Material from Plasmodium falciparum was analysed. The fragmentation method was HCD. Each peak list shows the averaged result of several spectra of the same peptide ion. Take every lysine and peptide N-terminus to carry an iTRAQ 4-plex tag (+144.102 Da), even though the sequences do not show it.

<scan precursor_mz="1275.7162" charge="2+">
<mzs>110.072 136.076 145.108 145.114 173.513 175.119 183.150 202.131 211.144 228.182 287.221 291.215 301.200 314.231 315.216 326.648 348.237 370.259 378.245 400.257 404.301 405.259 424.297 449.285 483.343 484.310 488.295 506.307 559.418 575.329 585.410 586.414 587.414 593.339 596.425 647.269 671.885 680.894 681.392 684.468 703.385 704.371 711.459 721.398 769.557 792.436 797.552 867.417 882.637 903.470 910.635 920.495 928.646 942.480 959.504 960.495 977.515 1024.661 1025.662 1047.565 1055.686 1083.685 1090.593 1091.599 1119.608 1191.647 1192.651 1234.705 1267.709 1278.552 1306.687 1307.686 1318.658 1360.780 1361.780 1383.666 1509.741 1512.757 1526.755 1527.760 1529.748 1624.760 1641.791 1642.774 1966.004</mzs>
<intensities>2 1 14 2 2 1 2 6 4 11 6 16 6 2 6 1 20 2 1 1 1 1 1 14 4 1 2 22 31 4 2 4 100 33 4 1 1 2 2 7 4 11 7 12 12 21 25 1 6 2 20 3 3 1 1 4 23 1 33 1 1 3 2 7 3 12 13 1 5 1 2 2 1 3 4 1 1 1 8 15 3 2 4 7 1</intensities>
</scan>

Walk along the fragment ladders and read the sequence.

The precursor has m/z 1275.7162 and charge 2+, which gives a neutral mass of 2549.418 Da.

y series, read from the C-terminus, beginning at water plus a proton (19.018):
y1 291.215: +272.197 = K(+144.10)
y2 348.237: +57.022 = G
y3 449.285: +101.048 = T
y4 506.307: +57.022 = G
y5 593.339: +87.032 = S
y6 721.398: +128.059 = Q
y7 792.436: +71.038 = A
y8 920.495: +128.059 = Q
y9 977.515: +57.020 = G
y10 1090.593: +113.078 = L/I
y11 1191.647: +101.054 = T
y12 1306.687: +115.040 = D
y14 1526.755: +220.068 = tentatively G + Y, order unknown
Step from the last y ion to MH+: 1023.67 = a stretch that the mass alone does not identify

b ladder, read from the N-terminal end, beginning with a proton (1.007):
b1 202.131: +201.124 = G with the terminal +144.10
b2 315.216: +113.085 = L/I
b3 587.414: +272.198 = K(+144.10)
b4 684.468: +97.054 = P
b5 797.552: +113.084 = L/I
b6 910.635: +113.083 = L/I

Joining the ladders at b 910.635 and y 1526.755: 114.04 = N

These singly charged ions give only part of the sequence: GLKPLLN[220.068]DTLGQAQSGTGK. Any L could be I.

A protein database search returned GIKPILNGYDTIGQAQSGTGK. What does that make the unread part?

- GY: calculated 220.085, observed 220.068
Whole peptide: calculated 2549.418 Da, measured 2549.418.

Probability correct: 0.99
Explained peaks:
587.414 b3
593.339 y5
559.418 a3
797.552 b5
977.515 y9
506.307 y4
792.436 y7
910.635 b6
348.237 y2
291.215 y1
1527.760 y14 M+1
145.108 tag ion
449.285 y3
1192.651 y11 M+1
769.557 a5
1191.647 y11
721.398 y6
704.371 y6-17
1526.755 y14
684.468 b4
202.131 b1
882.637 a6
287.221 a2
315.216 b2
960.495 y9-17
703.385 y6-18
211.144 internal-PI
575.329 y5-18
483.343 internal-IKP
596.425 internal-IKPI
920.495 y8
370.259 internal-KP
1090.593 y10
1307.686 y12 M+1
903.470 y8-17
183.150 internal-PI-28
488.295 y4-18
1306.687 y12
136.076 imm Y
1509.741 y14-17
959.504 y9-18
671.885 b10-17^2+